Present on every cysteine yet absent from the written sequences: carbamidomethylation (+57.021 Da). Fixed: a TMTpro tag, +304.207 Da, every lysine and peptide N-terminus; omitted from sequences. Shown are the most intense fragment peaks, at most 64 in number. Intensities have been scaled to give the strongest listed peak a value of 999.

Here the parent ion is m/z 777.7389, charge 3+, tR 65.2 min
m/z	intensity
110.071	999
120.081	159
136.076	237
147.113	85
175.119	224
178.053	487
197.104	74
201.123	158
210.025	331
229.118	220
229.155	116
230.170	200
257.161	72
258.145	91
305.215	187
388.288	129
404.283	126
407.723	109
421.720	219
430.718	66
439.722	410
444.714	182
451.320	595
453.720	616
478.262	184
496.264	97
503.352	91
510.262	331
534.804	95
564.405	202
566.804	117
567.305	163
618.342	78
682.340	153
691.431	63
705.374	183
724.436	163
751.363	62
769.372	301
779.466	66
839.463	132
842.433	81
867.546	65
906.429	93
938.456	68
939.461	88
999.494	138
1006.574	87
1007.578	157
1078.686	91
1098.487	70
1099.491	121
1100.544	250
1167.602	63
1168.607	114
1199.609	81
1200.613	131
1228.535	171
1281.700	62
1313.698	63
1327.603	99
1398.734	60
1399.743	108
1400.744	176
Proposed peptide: M[Oxidation]TESHLLVTCDCLK (secure, 99%)
Mods: oxidation on M1; Molecular formula: C86[13C]14H169N21[15N]4O31S3; Calculated monoisotopic mass: 2330.1930 Da; Error: +0.8 ppm; Intensity explained: 48%; Bond coverage: 11 of 13; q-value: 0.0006; Protein match: DCC-interacting protein 13-alpha (Appl1, Q8K3H0); Species: Mus musculus; Measured neutral mass: 2330.195 Da; Residues whose order the peaks leave open: M1-E3
Assigned peaks:
110.071	999	immonium H
120.081	159	?
136.076	237	?
147.113	85	?
175.119	224	?
178.053	487	?
197.104	74	?
201.123	158	int VT
210.025	331	?
229.118	220	?
229.155	116	?
230.170	200	?
257.161	72	?
258.145	91	?
305.215	187	intact tag
388.288	129	?
404.283	126	?
407.723	109	?
421.720	219	?
430.718	66	?
439.722	410	?
444.714	182	b5-H2O++
451.320	595	y1
453.720	616	b5++
478.262	184	?
496.264	97	?
503.352	91	?
510.262	331	b6++
534.804	95	?
564.405	202	y2
566.804	117	b7++
567.305	163	b7++ isotope
618.342	78	b3-CH4SO
682.340	153	b3
691.431	63	?
705.374	183	b4-CH4SO
724.436	163	y3
751.363	62	b4-H2O
769.372	301	b4
779.466	66	?
839.463	132	y4
842.433	81	b5-CH4SO
867.546	65	?
906.429	93	b5
938.456	68	?
939.461	88	?
999.494	138	y5
1006.574	87	?
1007.578	157	?
1078.686	91	?
1098.487	70	?
1099.491	121	?
1100.544	250	y6
1167.602	63	?
1168.607	114	?
1199.609	81	y7
1200.613	131	?
1228.535	171	?
1281.700	62	?
1313.698	63	?
1327.603	99	?
1398.734	60	?
1399.743	108	?
1400.744	176	?

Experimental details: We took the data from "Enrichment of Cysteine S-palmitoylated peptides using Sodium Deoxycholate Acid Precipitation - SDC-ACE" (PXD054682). Species listed for the study: Acyrthosiphon pisum and Mus musculus. Recorded for this sample: material: tissue membrane protein fraction (pooled TMT mix of six tissues); tmt channels: kidney, heart, brain, liver, brown adipose tissue, white adipose tissue (2 replicates each), tissue mixture; extract: SDC-ACE enriched de-palmitoylated peptides; method: TMTpro labelling, high pH RP fractionation, Orbitrap Exploris 480, HCD; fraction: high pH fraction 04. The digest was prepared with trypsin. Precursor fragmentation: HCD.